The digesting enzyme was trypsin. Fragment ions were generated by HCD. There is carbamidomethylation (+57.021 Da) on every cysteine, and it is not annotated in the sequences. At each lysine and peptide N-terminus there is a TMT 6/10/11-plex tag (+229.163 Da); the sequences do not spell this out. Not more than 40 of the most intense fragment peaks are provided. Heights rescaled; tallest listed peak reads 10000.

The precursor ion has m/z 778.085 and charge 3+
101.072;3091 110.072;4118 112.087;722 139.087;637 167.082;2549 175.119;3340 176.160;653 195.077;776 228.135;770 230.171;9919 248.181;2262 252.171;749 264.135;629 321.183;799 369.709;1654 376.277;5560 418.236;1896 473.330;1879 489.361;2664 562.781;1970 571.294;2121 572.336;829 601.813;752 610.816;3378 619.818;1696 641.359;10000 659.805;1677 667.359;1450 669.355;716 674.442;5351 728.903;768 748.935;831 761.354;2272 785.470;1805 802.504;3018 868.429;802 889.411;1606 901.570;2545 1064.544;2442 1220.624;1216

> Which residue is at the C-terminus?
Lysine (K)

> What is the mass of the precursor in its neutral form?
Applying (m/z − 1.00728) × 3 yields 2331.233 Da.

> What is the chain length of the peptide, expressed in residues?
Length: 17 residues.

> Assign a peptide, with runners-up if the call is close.
ARDS(ph)PPPSSNIVQGQIK, 99%

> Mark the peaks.
- b4-H3PO4+, 641.359
- tag ion, 230.171
- y1+, 376.277
- y4+, 674.442
- b10-H3PO4++, 610.816
- Q immonium, 101.072
- y5+, 802.504
- y2+, 489.361
- y6+, 901.570
- b6-H3PO4++, 418.236
- y5-NH3+, 785.470
- b10++, 659.805
- b5-H3PO4++, 369.709
- b11-H3PO4++, 667.359
- b10-H3PO4+, 1220.624
- y12++, 748.935
- b3+, 572.336
- b4-H3PO4++, 321.183
- internal NI, 228.135
- R-NH3 immonium, 112.087

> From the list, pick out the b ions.
b3 and b10.

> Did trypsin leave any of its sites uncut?
Number missed: 1, directly after R2.

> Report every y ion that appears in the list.
y1, y2, y4, y5, y6 and y12.

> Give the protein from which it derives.
WD repeat-containing protein 7 (Wdr7, Q920I9), residues 932 to 948.